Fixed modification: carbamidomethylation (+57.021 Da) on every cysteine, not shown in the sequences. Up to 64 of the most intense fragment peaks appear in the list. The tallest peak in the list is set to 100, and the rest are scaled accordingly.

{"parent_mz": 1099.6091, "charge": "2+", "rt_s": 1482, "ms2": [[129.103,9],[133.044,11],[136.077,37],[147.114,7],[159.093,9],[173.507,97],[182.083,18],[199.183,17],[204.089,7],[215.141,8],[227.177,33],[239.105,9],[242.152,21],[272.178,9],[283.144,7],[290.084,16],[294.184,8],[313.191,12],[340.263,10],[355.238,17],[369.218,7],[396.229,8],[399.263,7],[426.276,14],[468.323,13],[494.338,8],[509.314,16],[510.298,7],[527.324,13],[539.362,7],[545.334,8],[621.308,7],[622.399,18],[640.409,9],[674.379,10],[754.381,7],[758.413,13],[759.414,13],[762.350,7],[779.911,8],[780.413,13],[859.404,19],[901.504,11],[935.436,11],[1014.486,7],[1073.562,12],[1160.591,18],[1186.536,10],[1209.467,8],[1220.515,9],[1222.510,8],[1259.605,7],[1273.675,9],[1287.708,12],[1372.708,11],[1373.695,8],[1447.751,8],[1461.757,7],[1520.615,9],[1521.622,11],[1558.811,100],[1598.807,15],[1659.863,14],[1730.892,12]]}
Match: ILLQATPSTLSGDQVEGDLLK
Match probability: 0.99
Monoisotopic mass: 2197.1842 Da
Mass error: +8.9 ppm
Intensity explained: 44%
Bond coverage: 13 of 20
From protein: Vacuolar zinc transporter COT1 (COT1, P32798)
Residues: 302-322
Neutral mass: 2197.204 Da
Order taken from the database: S8-T9, G12-D13, Q14-V15, G17-L20
Assignments: 129.103 -> y1-H2O+ | 147.114 -> y1+ | 199.183 -> a2+ | 227.177 -> b2+ | 313.191 -> internal LQA | 340.263 -> b3+ | 355.238 -> internal LLQ | 426.276 -> internal LLQA | 468.323 -> b4+ | 527.324 -> y5-H2O+ | 539.362 -> b5+ | 545.334 -> y5+ | 622.399 -> b6-H2O+ | 640.409 -> b6+ | 674.379 -> y6+ | 779.911 -> y15++ | 780.413 -> y15++ 13C | 901.504 -> y8+ | 1073.562 -> y10+ | 1160.591 -> y11+ | 1273.675 -> y12+ | 1461.757 -> y14+ | 1558.811 -> y15+ | 1659.863 -> y16+ | 1730.892 -> y17+

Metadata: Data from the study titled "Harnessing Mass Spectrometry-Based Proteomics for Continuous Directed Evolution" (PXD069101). Organism: Saccharomyces cerevisiae. Yeast OrthoRep populations carrying the Arabidopsis methionine synthases AtMS1 or AtMS2 were continuously evolved under rising selenomethionine in methionine-free medium. Label-free untargeted proteomics compared evolved with unevolved (starter) populations of each enzyme to assess target enzyme abundance and host methionine metabolic adaptation. Peptides were produced with trypsin as the protease. The fragmentation method was HCD.